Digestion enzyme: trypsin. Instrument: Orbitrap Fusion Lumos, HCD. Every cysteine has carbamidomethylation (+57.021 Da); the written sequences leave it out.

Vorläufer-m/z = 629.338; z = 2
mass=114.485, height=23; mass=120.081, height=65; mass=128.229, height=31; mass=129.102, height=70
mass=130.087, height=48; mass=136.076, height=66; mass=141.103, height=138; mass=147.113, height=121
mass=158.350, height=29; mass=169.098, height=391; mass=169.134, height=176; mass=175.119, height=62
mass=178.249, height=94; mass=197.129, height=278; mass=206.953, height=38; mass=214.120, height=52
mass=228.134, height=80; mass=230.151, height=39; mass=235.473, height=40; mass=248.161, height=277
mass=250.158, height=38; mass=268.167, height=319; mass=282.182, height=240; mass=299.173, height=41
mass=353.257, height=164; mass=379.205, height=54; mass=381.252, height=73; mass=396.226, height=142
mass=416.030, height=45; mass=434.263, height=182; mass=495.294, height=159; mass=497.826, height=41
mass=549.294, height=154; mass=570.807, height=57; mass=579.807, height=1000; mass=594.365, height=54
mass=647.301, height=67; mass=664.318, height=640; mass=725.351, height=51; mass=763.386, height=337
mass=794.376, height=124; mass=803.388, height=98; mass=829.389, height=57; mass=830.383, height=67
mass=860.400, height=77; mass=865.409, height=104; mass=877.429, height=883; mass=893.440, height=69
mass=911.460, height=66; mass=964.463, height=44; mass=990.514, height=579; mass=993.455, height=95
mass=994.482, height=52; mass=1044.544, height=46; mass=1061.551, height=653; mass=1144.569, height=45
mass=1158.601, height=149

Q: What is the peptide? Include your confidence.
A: APVLNVTSEEAK (0.99)

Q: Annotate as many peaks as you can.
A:
877.429	y8
664.318	y6
990.514	y9
169.098	b2
763.386	y7
268.167	b3
197.129	internal PV
169.134	internal PV-CO
353.257	a4
495.294	b5
141.103	a2
147.113	y1
228.134	internal LN
860.400	y8-NH3
381.252	b4
129.102	y1-H2O
594.365	b6
214.120	internal NV
130.087	y1-NH3
250.158	b3-H2O

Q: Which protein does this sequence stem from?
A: Putative acid phosphatase 1 (acp-1, Q23534), residues 33 to 44.

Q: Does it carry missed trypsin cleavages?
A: The peptide contains none.

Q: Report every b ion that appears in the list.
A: b2, b3, b4, b5 and b6.

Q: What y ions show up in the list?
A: y1, y6, y7, y8 and y9.